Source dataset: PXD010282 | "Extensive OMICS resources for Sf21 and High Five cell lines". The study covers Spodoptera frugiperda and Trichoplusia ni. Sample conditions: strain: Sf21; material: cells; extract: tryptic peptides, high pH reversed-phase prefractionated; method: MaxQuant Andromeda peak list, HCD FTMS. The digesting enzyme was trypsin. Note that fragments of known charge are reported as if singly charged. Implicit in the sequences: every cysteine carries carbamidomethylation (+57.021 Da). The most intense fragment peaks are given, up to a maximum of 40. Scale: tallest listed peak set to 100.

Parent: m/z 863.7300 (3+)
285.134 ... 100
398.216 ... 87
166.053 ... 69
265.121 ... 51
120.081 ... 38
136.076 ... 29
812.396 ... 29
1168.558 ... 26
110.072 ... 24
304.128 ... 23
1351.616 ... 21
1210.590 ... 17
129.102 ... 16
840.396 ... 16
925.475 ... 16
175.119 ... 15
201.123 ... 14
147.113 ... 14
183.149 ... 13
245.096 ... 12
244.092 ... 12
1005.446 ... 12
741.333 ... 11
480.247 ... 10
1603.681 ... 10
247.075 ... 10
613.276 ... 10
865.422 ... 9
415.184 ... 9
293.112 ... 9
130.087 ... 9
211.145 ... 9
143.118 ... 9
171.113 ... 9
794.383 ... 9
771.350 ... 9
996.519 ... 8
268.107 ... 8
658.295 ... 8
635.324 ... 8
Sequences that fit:
* FHIPTSELAGDMDAVEAFHQQVM[Oxidation] | 0.90
Monoisotopic mass: 2588.1676 Da
Error: +0.2 ppm
Backbone bonds with an ion: 10 of 22
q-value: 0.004
Residues the ladder does not order: F1-H2, P4-E7, G10-D11, M12-V15, E16-F18, H19-Q21
Fragment assignments:
- 166.053: y(1)
- 265.121: y(2)
- 658.295: y(5)
- 1005.446: y(8)
- 285.134: b(2)
- 398.216: b(3)
- 812.396: b(7)
- 925.475: b(8)
- 996.519: b(9)
- 1168.558: b(11)
- 201.123: y(2)-64
- 794.383: b(7)-18
- 143.118: internal-AV-28
- 171.113: internal-AV
- 183.149: internal-IP-28
- 211.145: internal-IP
- 244.092: internal-AGD
- 247.075: internal-DM
- 415.184: internal-PTSE
- 110.072: imm. H
- 120.081: imm. F